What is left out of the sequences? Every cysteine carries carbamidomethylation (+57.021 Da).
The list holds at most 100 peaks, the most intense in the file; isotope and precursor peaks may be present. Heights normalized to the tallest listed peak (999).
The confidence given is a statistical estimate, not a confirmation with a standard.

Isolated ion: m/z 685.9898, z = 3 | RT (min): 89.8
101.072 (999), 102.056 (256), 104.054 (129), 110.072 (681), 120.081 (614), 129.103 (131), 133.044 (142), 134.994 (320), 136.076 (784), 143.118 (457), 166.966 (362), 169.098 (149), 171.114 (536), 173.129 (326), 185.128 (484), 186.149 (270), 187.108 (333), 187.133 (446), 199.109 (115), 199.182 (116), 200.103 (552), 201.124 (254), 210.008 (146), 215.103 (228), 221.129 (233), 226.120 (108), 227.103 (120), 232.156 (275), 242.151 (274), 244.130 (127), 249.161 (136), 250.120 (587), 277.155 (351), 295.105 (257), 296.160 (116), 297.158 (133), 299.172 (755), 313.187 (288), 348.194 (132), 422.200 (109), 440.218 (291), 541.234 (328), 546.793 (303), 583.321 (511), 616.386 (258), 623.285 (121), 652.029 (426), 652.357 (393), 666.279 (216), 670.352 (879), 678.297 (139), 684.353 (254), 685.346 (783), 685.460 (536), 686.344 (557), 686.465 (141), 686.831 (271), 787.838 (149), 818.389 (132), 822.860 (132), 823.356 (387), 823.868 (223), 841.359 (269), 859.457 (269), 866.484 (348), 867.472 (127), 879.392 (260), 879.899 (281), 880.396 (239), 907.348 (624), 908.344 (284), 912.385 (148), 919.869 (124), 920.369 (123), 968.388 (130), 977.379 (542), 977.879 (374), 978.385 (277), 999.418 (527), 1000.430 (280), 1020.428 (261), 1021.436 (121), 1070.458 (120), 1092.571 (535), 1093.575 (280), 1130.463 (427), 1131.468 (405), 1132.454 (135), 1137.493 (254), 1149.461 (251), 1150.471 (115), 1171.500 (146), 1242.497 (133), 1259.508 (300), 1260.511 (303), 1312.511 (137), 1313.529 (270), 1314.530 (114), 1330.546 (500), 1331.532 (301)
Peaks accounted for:
m/z 541.234: y5
m/z 678.297: y6 +H
m/z 841.359: y7 +Y
m/z 912.385: y8 +A
m/z 999.418: y9 +S
m/z 1130.463: y10 +M
m/z 1259.508: y11 +E
m/z 1330.546: y12 +A
m/z 822.860: y16^2
m/z 879.392: y17^2 +L
m/z 171.114: b2 +VA
m/z 299.172: b3 +Q
m/z 200.103: y2-H2O
m/z 823.356: y7-H2O
m/z 1242.497: y11-NH3
m/z 1312.511: y12-H2O
m/z 1313.529: y12-NH3
m/z 818.389: b16-NH3^2
m/z 143.118: a2
m/z 226.120: int(GSV-H2O)
m/z 242.151: int(LAG)
m/z 244.130: int(GSV)
m/z 313.187: int(AQL)
m/z 101.072: immonium Q
m/z 102.056: immonium E
m/z 104.054: immonium M
m/z 110.072: immonium H
m/z 136.076: immonium Y
m/z 879.899: y17^2 M+1
m/z 880.396: y17^2 M+2
m/z 1000.430: y9 M+1
m/z 1131.468: y10 M+1
m/z 1260.511: y11 M+1
m/z 1314.530: y12-NH3 M+1
Top candidate: VAQLAGSVAEMSAYHHGEQA
Confidence in the match: 99%
Could also be: none found
Chemical formula: C87H134N26O30S; Mass error: -0.2 ppm; Bonds covered: 11 of 19; Protein: DNA topoisomerase 2-beta (TOP2B, Q02880); Location: 765-784; Order not fixed by the main ion series: V1-A2, A5-V8, H16-A20

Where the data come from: The sample was prepared from Homo sapiens. Experimental condition: material: cultured cells; method: SILAC triplex (light, medium, heavy), Q Exactive HCD DDA; mixed cell types: embryonic stem cells, embryonic stem cell-derived MSC, bone marrow-derived MSC; extract: nuclear protein fraction; fraction: 4. MS2 fragmentation method: HCD.